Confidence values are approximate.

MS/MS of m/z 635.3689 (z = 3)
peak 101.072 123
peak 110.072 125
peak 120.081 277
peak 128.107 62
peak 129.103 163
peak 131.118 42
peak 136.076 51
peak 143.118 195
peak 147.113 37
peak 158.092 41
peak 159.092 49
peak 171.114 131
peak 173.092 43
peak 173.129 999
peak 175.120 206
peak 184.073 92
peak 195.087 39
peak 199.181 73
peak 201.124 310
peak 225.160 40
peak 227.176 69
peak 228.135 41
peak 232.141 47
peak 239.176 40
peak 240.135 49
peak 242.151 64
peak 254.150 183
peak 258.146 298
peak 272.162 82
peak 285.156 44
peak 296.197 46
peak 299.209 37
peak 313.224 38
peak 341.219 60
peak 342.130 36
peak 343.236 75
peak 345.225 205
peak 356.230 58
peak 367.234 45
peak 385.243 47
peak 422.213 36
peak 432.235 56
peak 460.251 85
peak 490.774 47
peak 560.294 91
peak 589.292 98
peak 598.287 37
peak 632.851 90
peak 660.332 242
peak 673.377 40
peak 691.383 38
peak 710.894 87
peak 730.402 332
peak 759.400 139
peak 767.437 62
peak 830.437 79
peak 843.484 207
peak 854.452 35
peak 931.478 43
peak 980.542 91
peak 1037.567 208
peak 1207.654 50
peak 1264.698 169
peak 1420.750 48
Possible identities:
1) TVGIIGVGGLGHLGIQWAR 0.99
Molecular formula: C87H142N26O22; Calculated monoisotopic mass: 1903.0792 Da; Precursor mass error: +3.0 ppm; Precursor neutral mass: 1903.085 Da; Residues the ladder does not order: T1-V2, G6-V7, G9-L10, W17-A18
Fragment matches: 101.072 [Imm-Q]; 110.072 [Imm-H]; 143.118 [int GI-CO]; 158.092 [y(1)-NH3]; 159.092 [Imm-W]; 171.114 [int GI]; 173.129 [a(2)]; 175.120 [y(1)]; 195.087 [int GH]; 199.181 [int II-CO]; 201.124 [b(2)]; 227.176 [int II]; 228.135 [int GGL]; 240.135 [b(3)-H2O]; 242.151 [int IQ]; 258.146 [b(3)]; 285.156 [int GGLG]; 341.219 [int GIIG]; 432.235 [y(3)]; 490.774 [y(8)^2]; 560.294 [y(4)]; 632.851 [y(12)^2]; 673.377 [y(5)]; 710.894 [y(14)^2]; 730.402 [y(6)]; 767.437 [y(15)^2]; 843.484 [y(7)]; 980.542 [y(8)]; 1037.567 [y(9)]; 1207.654 [y(11)]; 1264.698 [y(12)]

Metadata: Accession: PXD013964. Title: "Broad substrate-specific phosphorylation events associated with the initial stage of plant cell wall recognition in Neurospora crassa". Organism of origin: Neurospora crassa. Recorded for this sample: strain: FGSC 2489; genotype: wild type; medium: Vogel's salts, pre-grown on 2% sucrose; treatment: D-xylose; dose: 2 mM; time: 2 minute. Digested with trypsin. Source instrument: Q Exactive.